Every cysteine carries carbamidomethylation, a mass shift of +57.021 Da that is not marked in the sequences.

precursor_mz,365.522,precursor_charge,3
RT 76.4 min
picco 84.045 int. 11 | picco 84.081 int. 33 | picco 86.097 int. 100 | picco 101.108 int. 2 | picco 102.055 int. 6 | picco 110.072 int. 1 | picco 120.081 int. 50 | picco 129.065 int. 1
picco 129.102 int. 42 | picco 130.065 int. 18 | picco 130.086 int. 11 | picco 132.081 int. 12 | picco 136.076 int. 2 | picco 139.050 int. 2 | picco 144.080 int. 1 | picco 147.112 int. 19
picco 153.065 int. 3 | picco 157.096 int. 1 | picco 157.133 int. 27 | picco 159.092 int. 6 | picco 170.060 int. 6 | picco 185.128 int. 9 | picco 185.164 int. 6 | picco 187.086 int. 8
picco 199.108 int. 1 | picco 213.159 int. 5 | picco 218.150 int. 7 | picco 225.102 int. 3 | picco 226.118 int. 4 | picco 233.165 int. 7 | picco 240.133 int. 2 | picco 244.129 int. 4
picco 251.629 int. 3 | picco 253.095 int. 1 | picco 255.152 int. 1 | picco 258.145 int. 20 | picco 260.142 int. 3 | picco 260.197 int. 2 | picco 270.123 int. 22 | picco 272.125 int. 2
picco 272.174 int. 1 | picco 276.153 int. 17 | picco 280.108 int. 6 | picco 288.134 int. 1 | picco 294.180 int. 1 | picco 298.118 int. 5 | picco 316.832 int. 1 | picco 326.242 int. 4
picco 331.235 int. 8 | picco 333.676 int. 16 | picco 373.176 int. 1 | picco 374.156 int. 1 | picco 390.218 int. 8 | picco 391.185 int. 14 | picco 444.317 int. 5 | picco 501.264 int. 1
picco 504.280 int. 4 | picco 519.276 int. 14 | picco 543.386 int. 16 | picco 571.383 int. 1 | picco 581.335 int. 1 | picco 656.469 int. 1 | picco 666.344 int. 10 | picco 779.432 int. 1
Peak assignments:
- 147.112: y1
- 276.153: y2
- 391.185: y3
- 519.276: y4
- 260.142: y4^2+
- 666.344: y5
- 333.676: y5^2+
- 779.432: y6
- 390.218: y6^2+
- 129.102: y1-H2O
- 130.086: y1-NH3
- 258.145: y2-H2O
- 374.156: y3-NH3
- 187.086: y3-H2O^2+
- 501.264: y4-H2O
- 251.629: y4-NH3^2+
- 298.118: b2-H2O
- 102.055: a1
- 288.134: a2
- 244.129: internal-KD
- 504.280: internal-LFKD
- 84.045: imm. E-H2O
- 84.081: imm. K-NH3
- 86.097: imm. L/I
- 101.108: imm. K
- 120.081: imm. F
- 159.092: imm. W
Call: EWLFKDEK
Estimated confidence: 0.99
Mods: none
Calculated mass: 1093.5444 Da
Matched intensity: 68%
Protein: Ankyrin repeat domain-containing protein 11 (ANKRD11, Q6UB99)
Taxon: Homo sapiens
Precursor neutral mass: 1093.544 Da

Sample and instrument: Species of origin: Homo sapiens. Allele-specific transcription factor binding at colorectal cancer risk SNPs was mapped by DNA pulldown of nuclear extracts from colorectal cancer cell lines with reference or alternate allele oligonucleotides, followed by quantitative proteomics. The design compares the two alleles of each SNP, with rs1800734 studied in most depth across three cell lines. Sample conditions: strain: LoVo. For digestion, trypsin was used. Dissociation method: HCD.